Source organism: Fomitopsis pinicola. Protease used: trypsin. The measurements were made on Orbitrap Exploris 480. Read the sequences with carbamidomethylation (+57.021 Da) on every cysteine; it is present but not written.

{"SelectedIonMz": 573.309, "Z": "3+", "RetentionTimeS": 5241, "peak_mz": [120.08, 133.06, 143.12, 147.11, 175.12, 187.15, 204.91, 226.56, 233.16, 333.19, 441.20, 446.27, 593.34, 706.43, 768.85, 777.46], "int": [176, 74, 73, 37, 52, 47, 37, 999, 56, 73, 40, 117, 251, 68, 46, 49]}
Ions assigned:
175.12: y1+ +R
333.19: y3+ +AS
446.27: y4+ +L
593.34: y5+ +F
706.43: y6+ +I
777.46: y7+ +A
143.12: a2+
441.20: int. PEDV
120.08: imm F
Best candidate: IGTPEDVTGAAIFLASR (90%)
Modified residues: none | Formula: C76H124N20O25 | Theoretical neutral mass: 1716.9046 Da | Bond coverage: 6 of 16 | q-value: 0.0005 | Observed mass: 1716.905 Da